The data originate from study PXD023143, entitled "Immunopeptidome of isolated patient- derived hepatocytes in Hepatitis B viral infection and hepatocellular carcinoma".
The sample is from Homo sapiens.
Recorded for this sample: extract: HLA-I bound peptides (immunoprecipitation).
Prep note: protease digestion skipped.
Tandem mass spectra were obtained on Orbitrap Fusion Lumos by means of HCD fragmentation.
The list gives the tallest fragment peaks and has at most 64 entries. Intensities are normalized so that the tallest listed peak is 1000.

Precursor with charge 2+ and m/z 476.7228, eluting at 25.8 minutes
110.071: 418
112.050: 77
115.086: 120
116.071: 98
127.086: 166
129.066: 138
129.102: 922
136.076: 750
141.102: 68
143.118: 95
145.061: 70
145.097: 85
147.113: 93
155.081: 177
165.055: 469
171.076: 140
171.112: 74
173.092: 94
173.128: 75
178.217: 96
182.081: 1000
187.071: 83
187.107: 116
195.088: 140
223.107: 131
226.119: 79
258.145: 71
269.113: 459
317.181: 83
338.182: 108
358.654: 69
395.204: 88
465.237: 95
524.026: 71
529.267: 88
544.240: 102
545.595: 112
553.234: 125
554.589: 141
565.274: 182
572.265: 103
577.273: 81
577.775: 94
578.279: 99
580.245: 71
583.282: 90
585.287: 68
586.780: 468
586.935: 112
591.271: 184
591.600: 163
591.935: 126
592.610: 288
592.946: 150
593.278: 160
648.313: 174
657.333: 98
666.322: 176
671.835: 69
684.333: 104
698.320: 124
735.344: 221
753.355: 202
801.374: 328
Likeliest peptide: LSHGSTTSY, very high
Modified residues: none | Chemical formula: C40H61N11O16 | Precursor mass error: +1.3 ppm | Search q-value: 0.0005 | Protein match: Phosphatidate phosphatase LPIN2 (LPIN2, Q92539) | Residues: 627-635 | Measured neutral mass: 951.431 Da | Residues whose order the peaks leave open: L1-H3, S5-T6
Fragment matches: 110.071 imm H; 136.076 imm Y; 173.128 a2; 182.081 y1; 269.113 y2; 338.182 b3; 395.204 b4; 565.274 b6-H2O; 583.282 b6; 666.322 b7-H2O; 684.333 b7; 753.355 b8-H2O